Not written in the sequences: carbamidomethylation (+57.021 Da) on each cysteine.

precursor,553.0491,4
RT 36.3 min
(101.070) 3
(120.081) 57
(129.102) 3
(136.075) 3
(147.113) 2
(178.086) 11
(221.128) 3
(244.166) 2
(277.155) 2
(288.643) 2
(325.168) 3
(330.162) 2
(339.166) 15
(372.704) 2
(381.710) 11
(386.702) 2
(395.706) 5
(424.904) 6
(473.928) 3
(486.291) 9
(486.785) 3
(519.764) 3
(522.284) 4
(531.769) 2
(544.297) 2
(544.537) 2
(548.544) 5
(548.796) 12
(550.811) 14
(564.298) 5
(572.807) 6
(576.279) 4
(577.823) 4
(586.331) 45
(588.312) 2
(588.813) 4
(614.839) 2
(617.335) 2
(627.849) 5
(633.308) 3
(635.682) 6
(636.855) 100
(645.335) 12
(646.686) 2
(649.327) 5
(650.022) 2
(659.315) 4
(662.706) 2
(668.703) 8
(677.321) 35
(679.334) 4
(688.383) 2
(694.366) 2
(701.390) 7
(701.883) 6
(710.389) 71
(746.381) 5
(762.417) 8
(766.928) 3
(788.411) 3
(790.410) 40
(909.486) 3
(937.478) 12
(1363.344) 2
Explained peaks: 147.113: y1 +K, 244.166: y2 +P, 486.291: y9++, 550.811: y10++ +E, 586.331: y11++ +A, 636.855: y12++ +T, 424.904: y12+++, 710.389: y13++ +F, 473.928: y13+++, 766.928: y14++ +L, 635.682: y17+++ +RDT, 668.703: y18+++ +V, 576.279: b4, 288.643: b4++, 677.321: b5 +T, 339.166: b5++, 790.410: b6 +L, 395.706: b6++, 937.478: b7 +F, 519.764: b8++ +T, 129.102: y1-H2O, 577.823: y11-NH3++, 627.849: y12-H2O++, 701.390: y13-H2O++, 659.315: b5-H2O, 330.162: b5-H2O++, 386.702: b6-H2O++, 178.086: a1, 277.155: a2, 649.327: a5, 762.417: a6, 909.486: a7, 548.544: prec-H2O++++, 548.796: prec-NH3++++, 120.081: imm F, 136.075: imm Y
Possible identities: {"[+42.0106]-YVRDTLFTAESGTRRGIPK": "99%"}
Elemental formula: C97H157N29O30 | Theoretical neutral mass: 2208.1651 Da | Share of listed intensity explained: 84% | Taxon: Homo sapiens | Neutral mass: 2208.167 Da | Order taken from the database: R3-D4, S11-I17

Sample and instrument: Material from Homo sapiens was analysed. Digestion enzyme: trypsin. Fragmented using HCD.